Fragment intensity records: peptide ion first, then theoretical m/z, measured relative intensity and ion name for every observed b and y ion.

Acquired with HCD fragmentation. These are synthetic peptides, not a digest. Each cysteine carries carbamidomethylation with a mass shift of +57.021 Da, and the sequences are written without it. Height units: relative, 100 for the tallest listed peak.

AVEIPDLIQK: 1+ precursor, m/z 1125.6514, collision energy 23
{413.2395, 11%} b4
{501.3395, 24%} y4
{713.4192, 100%} y6
{738.4033, 39%} b7
{826.5033, 23%} y7
{851.4873, 39%} b8
{955.5459, 13%} y8
{979.5459, 11%} b9

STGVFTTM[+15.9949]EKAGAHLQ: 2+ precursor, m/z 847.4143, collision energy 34
{147.0764, 100%} y1
{189.0870, 28%} b2
{246.1084, 85%} b3
{260.1605, 27%} y2
{345.1768, 49%} b4
{397.2194, 41%} y3
{492.2453, 11%} b5
{525.2780, 22%} y5
{551.2715, 10%} y10++
{596.3151, 35%} y6
{675.3295, 8%} y12++
{724.4100, 18%} y7
{853.4526, 17%} y8
{1000.4880, 10%} y9
{1101.5358, 15%} y10
{1202.5834, 21%} y11
{1349.6519, 19%} y12

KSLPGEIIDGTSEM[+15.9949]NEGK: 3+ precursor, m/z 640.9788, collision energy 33
{147.1128, 10%} y1
{204.1343, 20%} y2
{216.1343, 3%} b2
{329.2183, 19%} b3
{333.1768, 8%} y3
{405.6685, 3%} y7++
{426.2711, 2%} b4
{447.2198, 16%} y4
{483.2926, 3%} b5
{594.2552, 18%} y5
{612.3351, 80%} b6
{723.2978, 21%} y6
{725.4192, 100%} b7
{810.3298, 47%} y7
{838.5033, 13%} b8
{911.3775, 10%} y8
{953.5302, 11%} b9
{968.3989, 24%} y9
{1010.5517, 6%} b10
{1083.4259, 39%} y10
{1196.5100, 3%} y11

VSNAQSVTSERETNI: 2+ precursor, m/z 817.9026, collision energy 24
{132.1019, 1%} y1
{187.1077, 6%} b2
{246.1448, 18%} y2
{301.1506, 19%} b3
{347.1925, 7%} y3
{372.1878, 36%} b4
{476.2351, 3%} y4
{500.2463, 29%} b5
{580.2888, 1%} b11++
{587.2784, 12%} b6
{632.3362, 18%} y5
{644.8101, 3%} b12++
{667.8309, 3%} y12++
{686.3468, 11%} b7
{695.3339, 9%} b13++
{724.8524, 10%} y13++
{752.3553, 26%} b14++
{761.3788, 16%} y6
{768.3685, 7%} y14++
{787.3945, 7%} b8
{848.4108, 41%} y7
{874.4265, 1%} b9
{949.4585, 100%} y8
{1003.4691, 2%} b10
{1048.5270, 37%} y9
{1135.5590, 85%} y10
{1159.5702, 7%} b11
{1263.6176, 41%} y11
{1288.6128, 8%} b12
{1334.6547, 15%} y12
{1389.6605, 14%} b13
{1448.6976, 5%} y13
{1535.7296, 1%} y14

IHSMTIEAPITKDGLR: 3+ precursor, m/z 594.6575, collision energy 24
{175.1190, 1%} y1
{251.1503, 40%} b2
{338.1823, 6%} b3
{345.2245, 6%} y3
{442.2207, 2%} b8++
{450.2691, 18%} y8++
{460.2514, 3%} y4
{485.7876, 15%} y9++
{490.7471, 2%} b9++
{657.3748, 7%} y12++
{689.3940, 8%} y6
{719.3740, 2%} b13++
{722.8951, 9%} y13++
{766.4111, 100%} y14++
{812.3971, 7%} b7
{834.9406, 3%} y15++
{883.4342, 9%} b8
{899.5309, 15%} y8
{970.5680, 3%} y9
{1099.6106, 2%} y10

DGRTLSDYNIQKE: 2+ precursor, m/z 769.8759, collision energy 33
{148.0604, 3%} y1
{173.0557, 1%} b2
{276.1554, 79%} y2
{329.1568, 8%} b3
{373.1774, 4%} b7++
{404.2140, 17%} y3
{430.2045, 4%} b4
{454.7090, 6%} b8++
{511.7305, 18%} b9++
{517.2980, 6%} y4
{543.2885, 10%} b5
{568.2725, 10%} b10++
{630.3206, 15%} b6
{631.3409, 5%} y5
{696.3493, 1%} b12++
{712.3624, 12%} y12++
{745.3475, 72%} b7
{794.4043, 7%} y6
{908.4108, 29%} b8
{909.4312, 7%} y7
{996.4633, 3%} y8
{1022.4537, 100%} b9
{1109.5474, 1%} y9
{1135.5378, 47%} b10
{1210.5950, 1%} y10
{1263.5964, 51%} b11
{1391.6914, 1%} b12

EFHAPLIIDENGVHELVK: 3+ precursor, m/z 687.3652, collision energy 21
{147.1128, 25%} y1
{246.1812, 9%} y2
{277.1183, 8%} b2
{313.1870, 4%} y5++
{359.2653, 6%} y3
{362.7213, 2%} y6++
{391.2320, 7%} y7++
{404.7213, 5%} b7++
{414.1772, 39%} b3
{448.2534, 17%} y8++
{461.2633, 5%} b8++
{485.2143, 39%} b4
{488.3079, 10%} y4
{512.7747, 21%} y9++
{518.7767, 10%} b9++
{570.2882, 17%} y10++
{583.2980, 6%} b10++
{625.3668, 21%} y5
{626.8303, 21%} y11++
{640.3195, 6%} b11++
{668.8303, 10%} b12++
{683.3723, 6%} y12++
{695.3511, 11%} b6
{718.3644, 5%} b13++
{724.4352, 7%} y6
{739.9143, 3%} y13++
{781.4567, 17%} y7
{786.8939, 9%} b14++
{788.4407, 100%} y14++
{808.4352, 26%} b7
{823.9592, 62%} y15++
{851.4152, 6%} b15++
{892.4887, 31%} y16++
{895.4996, 11%} y8
{907.9572, 12%} b16++
{921.5193, 5%} b8
{957.4915, 24%} b17++
{1024.5422, 6%} y9
{1036.5463, 7%} b9
{1139.5691, 12%} y10
{1165.5887, 4%} b10
{1252.6532, 4%} y11
{1336.6532, 2%} b12

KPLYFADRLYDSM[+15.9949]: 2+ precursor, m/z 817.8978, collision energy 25
{166.0532, 23%} y1
{226.1550, 48%} b2
{253.0853, 30%} y2
{339.2391, 37%} b3
{368.1122, 15%} y3
{496.2716, 2%} b8++
{502.3024, 42%} b4
{531.1755, 13%} y4
{552.8137, 3%} b9++
{634.3453, 24%} b10++
{644.2596, 5%} y5
{649.3708, 20%} b5
{691.8588, 100%} b11++
{705.3239, 3%} y11++
{720.4079, 8%} b6
{735.3748, 32%} b12++
{753.8503, 68%} y12++
{800.3607, 41%} y6
{835.4349, 16%} b7
{915.3876, 10%} y7
{986.4247, 34%} y8
{991.5359, 5%} b8
{1104.6200, 7%} b9
{1133.4932, 49%} y9
{1267.6833, 8%} b10
{1296.5565, 39%} y10
{1382.7103, 6%} b11
{1409.6406, 23%} y11
{1506.6934, 19%} y12

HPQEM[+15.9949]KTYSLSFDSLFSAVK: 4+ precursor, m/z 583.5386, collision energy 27
{147.1128, 13%} y1
{235.1190, 7%} b2
{246.1812, 5%} y2
{276.1630, 8%} y5++
{317.2183, 9%} y3
{332.7050, 5%} y6++
{404.2504, 26%} y4
{440.2081, 3%} b11+++
{551.3188, 100%} y5
{556.5839, 7%} b14+++
{559.7504, 11%} b9++
{564.9663, 20%} y15+++
{616.2924, 19%} b10++
{639.2555, 6%} b5
{659.8085, 33%} b11++
{664.4028, 28%} y6
{733.3427, 6%} b12++
{751.4349, 34%} y7
{790.8561, 21%} b13++
{834.3721, 14%} b14++
{846.9458, 5%} y15++
{866.4618, 33%} y8
{1013.5302, 8%} y9

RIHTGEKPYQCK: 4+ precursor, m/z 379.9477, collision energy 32
{147.1128, 33%} y1
{204.1293, 50%} b3++
{254.6532, 18%} b4++
{270.1924, 93%} b2
{283.1639, 13%} b5++
{307.1435, 98%} y2
{347.6852, 27%} b6++
{348.1627, 35%} y5++
{404.2158, 10%} b10+++
{407.2514, 66%} b3
{411.7327, 9%} b7++
{412.2102, 11%} y6++
{435.2020, 22%} y3
{505.2422, 12%} y8++
{555.7661, 10%} y9++
{598.2654, 45%} y4
{694.3631, 33%} b6
{695.3181, 100%} y5
{823.4131, 11%} y6